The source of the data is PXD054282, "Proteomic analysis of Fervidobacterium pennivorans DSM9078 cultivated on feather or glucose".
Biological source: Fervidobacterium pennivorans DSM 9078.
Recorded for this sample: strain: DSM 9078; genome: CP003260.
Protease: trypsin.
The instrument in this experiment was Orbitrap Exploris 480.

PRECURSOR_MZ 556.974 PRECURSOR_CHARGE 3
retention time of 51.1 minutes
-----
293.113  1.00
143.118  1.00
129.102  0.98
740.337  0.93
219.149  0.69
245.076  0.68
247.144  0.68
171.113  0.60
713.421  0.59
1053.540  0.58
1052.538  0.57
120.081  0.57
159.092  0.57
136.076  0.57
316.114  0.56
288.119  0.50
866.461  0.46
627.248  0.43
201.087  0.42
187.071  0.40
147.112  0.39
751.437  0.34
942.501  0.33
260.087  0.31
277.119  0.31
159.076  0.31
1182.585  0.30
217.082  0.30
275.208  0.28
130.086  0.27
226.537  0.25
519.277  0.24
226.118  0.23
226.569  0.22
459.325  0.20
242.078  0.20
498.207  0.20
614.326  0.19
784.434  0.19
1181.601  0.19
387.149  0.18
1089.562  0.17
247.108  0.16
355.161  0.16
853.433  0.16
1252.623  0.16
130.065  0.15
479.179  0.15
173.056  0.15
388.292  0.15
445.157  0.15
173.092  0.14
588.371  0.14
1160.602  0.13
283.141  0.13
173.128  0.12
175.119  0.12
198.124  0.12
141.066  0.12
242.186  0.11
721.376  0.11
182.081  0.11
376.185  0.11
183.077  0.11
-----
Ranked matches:
1. IPQGLAFGTGLHQTTK 90%
Explained intensity: 17% | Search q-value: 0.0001 | Source protein: Ribosomal protein L11 methyltransferase (prmA, H9UET4) | Order not fixed by the main ion series: P2-L5, F7-G8, T9-G10, H12-T15
Ion assignments: 120.081 (F immonium), 129.102 (y1-H2O), 130.086 (y1-NH3), 147.112 (y1), 519.277 (y15^3), 614.326 (y5), 721.376 (y14-NH3^2), 784.434 (b8), 942.501 (b10), 1089.562 (y10), 1160.602 (y11)
Likely interfering peptide: VADEAEWDYEALKK (3+, m/z 556.27): 171.113 (b2), 275.208 (y2), 388.292 (y3), 459.325 (y4), 588.371 (y5), 751.437 (y6), 866.461 (y7), 1052.538 (y8), 1252.623 (y10)